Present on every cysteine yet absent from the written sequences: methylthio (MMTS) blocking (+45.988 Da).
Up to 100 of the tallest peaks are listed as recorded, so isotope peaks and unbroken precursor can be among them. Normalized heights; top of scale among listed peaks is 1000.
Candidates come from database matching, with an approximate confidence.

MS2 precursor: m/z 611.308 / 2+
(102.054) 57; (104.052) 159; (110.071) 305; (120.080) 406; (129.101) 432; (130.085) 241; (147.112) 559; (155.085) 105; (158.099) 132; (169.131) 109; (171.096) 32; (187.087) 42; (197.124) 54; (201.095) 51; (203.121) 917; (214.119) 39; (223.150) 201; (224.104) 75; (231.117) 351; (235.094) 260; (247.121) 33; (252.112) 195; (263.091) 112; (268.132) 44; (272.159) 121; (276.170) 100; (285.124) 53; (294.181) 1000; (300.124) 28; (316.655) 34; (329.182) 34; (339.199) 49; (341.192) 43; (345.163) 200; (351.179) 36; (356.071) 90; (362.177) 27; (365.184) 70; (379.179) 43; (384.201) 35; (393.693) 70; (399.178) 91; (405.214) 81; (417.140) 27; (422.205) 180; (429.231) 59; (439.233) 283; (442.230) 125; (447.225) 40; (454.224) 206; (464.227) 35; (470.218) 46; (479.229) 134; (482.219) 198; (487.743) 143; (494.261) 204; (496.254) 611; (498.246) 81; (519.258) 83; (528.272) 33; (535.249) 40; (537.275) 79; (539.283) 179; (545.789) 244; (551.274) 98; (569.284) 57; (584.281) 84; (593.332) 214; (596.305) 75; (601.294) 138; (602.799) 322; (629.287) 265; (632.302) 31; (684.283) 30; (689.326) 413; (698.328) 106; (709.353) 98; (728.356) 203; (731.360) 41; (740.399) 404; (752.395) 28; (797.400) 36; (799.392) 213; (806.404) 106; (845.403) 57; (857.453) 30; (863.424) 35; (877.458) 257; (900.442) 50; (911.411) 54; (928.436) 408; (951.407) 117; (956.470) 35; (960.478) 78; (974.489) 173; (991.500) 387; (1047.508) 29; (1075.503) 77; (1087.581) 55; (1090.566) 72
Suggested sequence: MVNHFVAEFK
Reliability: 0.99
Modifications: none
Chemical formula: C57H84N14O14S
Calculated mass: 1220.6012 Da
Explained intensity: 68%
Bond coverage: 9 of 9
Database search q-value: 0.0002
Taxon: Heligmosomoides polygyrus
Precursor neutral mass: 1220.601 Da
Order taken from the database: none
Peak annotations:
  294.181 y2
  203.121 a2
  496.254 y8^2
  147.112 y1
  129.101 y1-H2O
  928.436 b8
  120.080 imm. F
  740.399 y6
  991.500 y8
  231.117 b2
  602.799 precursor-NH3^2
  110.071 imm. H
  439.233 y7^2
  629.287 b5
  877.458 y7
  545.789 y9^2
  130.085 y1-NH3
  593.332 y5
  799.392 b7
  454.224 a4
  494.261 y4
  728.356 b6
  345.163 b3
  482.219 b4
  104.052 imm. M
  487.743 y8-NH3^2
  601.294 a5
  276.170 y2-H2O
  399.178 internal-NHF
  405.214 y3-H2O
  498.246 internal-VNHF
  537.275 y9-NH3^2
  1075.503 b9
  1090.566 y9
  102.054 imm. E
  911.411 b8-NH3
  900.442 a8
  447.225 internal-FVAE
  214.119 internal-VN
  351.179 internal-VNH
  384.201 internal-HFV
  1047.508 a9

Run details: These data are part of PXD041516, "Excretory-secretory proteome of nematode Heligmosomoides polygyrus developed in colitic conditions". Derived from Heligmosomoides polygyrus bakeri. Conditions of this sample: material: excretory-secretory products; time: L4 stage (6 days post infection). Digestion of the proteins employed trypsin. Instrument used: LTQ Orbitrap Elite.